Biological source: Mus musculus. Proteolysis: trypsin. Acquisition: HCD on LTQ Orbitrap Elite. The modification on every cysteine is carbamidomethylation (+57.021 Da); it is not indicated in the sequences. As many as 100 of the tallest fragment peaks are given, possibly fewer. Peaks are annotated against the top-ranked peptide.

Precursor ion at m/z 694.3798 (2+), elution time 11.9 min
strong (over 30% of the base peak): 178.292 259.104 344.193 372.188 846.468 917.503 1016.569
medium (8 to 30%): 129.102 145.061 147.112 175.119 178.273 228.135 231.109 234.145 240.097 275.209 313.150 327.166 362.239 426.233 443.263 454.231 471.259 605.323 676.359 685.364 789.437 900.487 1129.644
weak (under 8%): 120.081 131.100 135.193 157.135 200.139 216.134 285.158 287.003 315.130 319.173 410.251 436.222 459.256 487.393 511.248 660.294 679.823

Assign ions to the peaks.
147.112 (y1) | 275.209 (y2) | 362.239 (y3) | 605.323 (y5) | 676.359 (y6) | 789.437 (y7) | 846.468 (y8) | 917.503 (y9) | 459.256 (y9^2) | 1016.569 (y10) | 1129.644 (y11) | 145.061 (b2) | 259.104 (b3) | 372.188 (b4) | 471.259 (b5) | 129.102 (y1-H2O) | 900.487 (y9-NH3) | 454.231 (b5-NH3) | 231.109 (a3) | 344.193 (a4) | 443.263 (a5) | 200.139 (internal-NI-CO) | 216.134 (internal-SK) | 228.135 (internal-NI) | 315.130 (internal-ANE)

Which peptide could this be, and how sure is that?
SGNIVAGIANESKK
Confidence: near certain